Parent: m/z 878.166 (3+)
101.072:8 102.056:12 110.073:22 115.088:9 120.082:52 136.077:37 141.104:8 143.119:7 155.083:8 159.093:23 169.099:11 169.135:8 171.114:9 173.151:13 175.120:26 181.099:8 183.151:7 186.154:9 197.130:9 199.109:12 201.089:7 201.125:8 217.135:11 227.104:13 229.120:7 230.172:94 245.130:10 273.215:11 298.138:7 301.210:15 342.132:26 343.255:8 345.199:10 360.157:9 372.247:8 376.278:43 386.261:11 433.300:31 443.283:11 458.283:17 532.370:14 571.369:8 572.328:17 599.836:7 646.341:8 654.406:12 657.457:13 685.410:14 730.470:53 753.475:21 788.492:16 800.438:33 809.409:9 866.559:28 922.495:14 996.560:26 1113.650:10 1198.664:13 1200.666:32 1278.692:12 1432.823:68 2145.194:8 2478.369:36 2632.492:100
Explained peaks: y5 at 788.492 | y8 at 1113.650 | y10 at 1432.823 | b1 at 301.210 | b2 at 372.247 | b3 at 443.283 | b4 at 572.328 | b5 at 685.410 | b10 at 1200.666 | b13-NH3²⁺ at 800.438 | a1 at 273.215 | precursor at 2632.492 | E immonium at 102.056 | F immonium at 120.082 | Y immonium at 136.077 | intact tag at 230.172
Candidate peptides:
1. (tmt)-AAAELSSLLDYRPEVPK(tmt)PFA 90%
Calculated mass: 2631.4678 Da
Matched intensity: 43%
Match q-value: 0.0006
Taxon: Cupriavidus necator

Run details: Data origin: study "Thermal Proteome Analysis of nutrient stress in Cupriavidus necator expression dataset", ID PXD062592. Derived from Cupriavidus necator H16. Sample conditions: strain: H16; material: cells. Digest: trypsin. Spectra were acquired on Q Exactive. Where isotope peaks gave a fragment's charge, it was converted to its singly charged m/z.